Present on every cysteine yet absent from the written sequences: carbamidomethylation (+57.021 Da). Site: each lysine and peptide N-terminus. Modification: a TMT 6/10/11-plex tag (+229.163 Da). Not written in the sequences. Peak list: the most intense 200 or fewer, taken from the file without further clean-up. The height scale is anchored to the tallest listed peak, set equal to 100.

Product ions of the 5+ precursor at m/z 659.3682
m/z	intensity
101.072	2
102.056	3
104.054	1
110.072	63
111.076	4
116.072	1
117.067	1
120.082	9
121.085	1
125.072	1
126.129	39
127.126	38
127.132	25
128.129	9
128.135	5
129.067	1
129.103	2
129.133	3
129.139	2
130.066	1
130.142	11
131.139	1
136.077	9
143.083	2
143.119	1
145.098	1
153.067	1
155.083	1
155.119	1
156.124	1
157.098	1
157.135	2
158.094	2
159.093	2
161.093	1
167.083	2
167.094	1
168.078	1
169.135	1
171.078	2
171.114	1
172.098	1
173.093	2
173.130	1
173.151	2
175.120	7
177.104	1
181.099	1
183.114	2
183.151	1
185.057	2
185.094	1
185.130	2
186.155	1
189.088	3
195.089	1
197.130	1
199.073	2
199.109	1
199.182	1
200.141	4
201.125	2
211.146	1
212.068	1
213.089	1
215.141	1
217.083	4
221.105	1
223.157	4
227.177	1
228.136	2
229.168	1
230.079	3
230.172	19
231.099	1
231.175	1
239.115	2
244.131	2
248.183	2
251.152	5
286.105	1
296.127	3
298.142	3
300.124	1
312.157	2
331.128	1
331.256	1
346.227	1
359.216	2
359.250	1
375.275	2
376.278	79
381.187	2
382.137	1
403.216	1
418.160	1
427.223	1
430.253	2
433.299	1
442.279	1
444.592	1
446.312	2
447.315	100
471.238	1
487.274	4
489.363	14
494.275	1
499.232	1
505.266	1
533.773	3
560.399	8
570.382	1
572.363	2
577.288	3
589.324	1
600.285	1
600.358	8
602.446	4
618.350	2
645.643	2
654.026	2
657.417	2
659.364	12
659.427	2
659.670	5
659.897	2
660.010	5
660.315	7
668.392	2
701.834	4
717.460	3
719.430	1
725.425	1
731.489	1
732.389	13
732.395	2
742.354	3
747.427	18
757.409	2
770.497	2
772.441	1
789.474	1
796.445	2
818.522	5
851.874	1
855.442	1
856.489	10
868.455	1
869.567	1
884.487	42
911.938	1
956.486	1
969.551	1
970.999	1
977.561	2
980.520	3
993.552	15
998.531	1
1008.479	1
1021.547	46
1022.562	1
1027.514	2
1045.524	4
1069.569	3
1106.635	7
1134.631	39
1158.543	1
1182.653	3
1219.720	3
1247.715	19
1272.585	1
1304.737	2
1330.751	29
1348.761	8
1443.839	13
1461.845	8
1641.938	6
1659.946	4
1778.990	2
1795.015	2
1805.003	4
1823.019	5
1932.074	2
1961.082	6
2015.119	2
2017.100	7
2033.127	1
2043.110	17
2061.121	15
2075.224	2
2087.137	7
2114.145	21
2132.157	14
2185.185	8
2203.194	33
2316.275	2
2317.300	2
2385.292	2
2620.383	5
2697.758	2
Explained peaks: 376.28 y(1) +K, 447.32 y(2) +A, 560.40 y(3) +L, 789.47 y(5) +DN, 359.22 b(1) +E, 430.25 b(2) +A, 487.27 b(3) +G, 600.36 b(4) +I, 747.43 b(5) +F, 884.49 b(6) +H, 1021.55 b(7) +H, 1134.63 b(8) +L, 1247.72 b(9) +I, 1348.76 b(10) +T, 1461.85 b(11) +L, 1659.95 b(13) +PT, 1823.02 b(14) +Y, 654.03 b(15)(3+) +H, 2061.12 b(16) +T, 2132.16 b(17) +A, 2203.19 b(18) +A, 2316.28 b(19) +L, 359.25 y(1)-17, 657.42 y(4)-17, 772.44 y(5)-17, 1330.75 b(10)-18, 1443.84 b(11)-18, 1641.94 b(13)-18, 1805.00 b(14)-18, 2043.11 b(16)-18, 2114.15 b(17)-18, 2185.19 b(18)-18, 2385.29 b(20)-18, 572.36 a(4), 719.43 a(5), 856.49 a(6), 993.55 a(7), 1106.64 a(8), 1219.72 a(9), 1795.02 a(14), 2033.13 a(16), 101.07 internal-AG-28, 129.07 internal-AG, 143.08 internal-AA, 143.12 internal-GI-28, 145.10 internal-TA-28, 155.08 internal-TA-18, 157.14 internal-AL-28, 161.09 internal-ST-28, 171.08 internal-ST-18, 171.11 internal-GI, 173.09 internal-TA, 173.13 internal-LS-28, 181.10 internal-PT-18, 183.11 internal-LS-18, 183.15 internal-LP-28, 185.13 internal-AL, 189.09 internal-ST, 197.13 internal-IT-18, 199.07 internal-TD-18, 199.11 internal-PT, 199.18 internal-LI-28, 200.14 internal-NL-28, 201.13 internal-LS, 211.15 internal-LP, 215.14 internal-IT, 217.08 internal-TD, 221.11 internal-HT-18, 223.16 internal-HL-28, 227.18 internal-LI, 228.14 internal-NL, 230.08 internal-DN, 239.12 internal-HT, 244.13 internal-TAA, 251.15 internal-HL, 331.13 internal-TDN, 381.19 internal-HTAA, 418.16 internal-STDN, 499.23 internal-PTYH, 102.06 imm. E, 110.07 imm. H, 120.08 imm. F, 136.08 imm. Y, 230.17 intact tag, 126.13 tag reporter, 127.13 tag reporter, 127.13 tag reporter, 128.13 tag reporter, 128.14 tag reporter, 129.13 tag reporter, 129.14 tag reporter, 130.14 tag reporter, 131.14 tag reporter, 111.08 imm. H isotope, 121.09 imm. F isotope, 231.18 intact tag isotope
Proposed sequence: EAGIFHHLITLPTYHTAALSTDNLAK (confidence 99%)
Formula: C145[13C]8H240N36[15N]2O42
Calculated mass: 3291.8021 Da
Explained intensity: 79%
Cleavages seen: 22 of 25
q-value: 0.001
Taxon: Cupriavidus necator
Precursor neutral mass: 3291.805 Da

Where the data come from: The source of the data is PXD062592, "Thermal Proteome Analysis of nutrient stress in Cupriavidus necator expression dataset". The sample derives from Cupriavidus necator H16. The sample: strain: H16; material: cells. Proteolysis: trypsin. Spectrometer: Q Exactive. Note that fragments of known charge are reported as if singly charged.